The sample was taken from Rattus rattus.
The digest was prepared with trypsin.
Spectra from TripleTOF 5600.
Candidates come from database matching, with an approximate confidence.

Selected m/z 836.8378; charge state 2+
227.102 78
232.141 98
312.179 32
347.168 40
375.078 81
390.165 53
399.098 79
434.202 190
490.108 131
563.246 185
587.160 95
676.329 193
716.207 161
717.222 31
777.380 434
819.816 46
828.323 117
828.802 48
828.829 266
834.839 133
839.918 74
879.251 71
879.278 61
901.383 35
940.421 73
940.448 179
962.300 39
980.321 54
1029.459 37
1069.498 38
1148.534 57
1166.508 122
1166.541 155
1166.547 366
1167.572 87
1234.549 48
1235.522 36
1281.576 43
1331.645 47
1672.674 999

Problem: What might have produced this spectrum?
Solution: C(+57.02)AC(+57.02)DPEYTLESDGR
How sure: very high

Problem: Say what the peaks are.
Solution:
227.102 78 unassigned
232.141 98 y2
312.179 32 unassigned
347.168 40 y3
375.078 81 unassigned
390.165 53 unassigned
399.098 79 unassigned
434.202 190 y4
490.108 131 unassigned
563.246 185 y5
587.160 95 unassigned
676.329 193 y6
716.207 161 unassigned
717.222 31 unassigned
777.380 434 y7
819.816 46 unassigned
828.323 117 p-NH3++
828.802 48 unassigned
828.829 266 unassigned
834.839 133 unassigned
839.918 74 unassigned
879.251 71 unassigned
879.278 61 unassigned
901.383 35 unassigned
940.421 73 unassigned
940.448 179 y8
962.300 39 unassigned
980.321 54 unassigned
1029.459 37 unassigned
1069.498 38 y9
1148.534 57 y10-H2O
1166.508 122 unassigned
1166.541 155 y10
1166.547 366 unassigned
1167.572 87 unassigned
1234.549 48 unassigned
1235.522 36 unassigned
1281.576 43 y11
1331.645 47 unassigned
1672.674 999 p

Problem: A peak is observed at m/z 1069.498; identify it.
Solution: The peak at m/z 1069.498 is assigned to y9, which represents the last 9 residues (EYTLESDGR), charge 1+.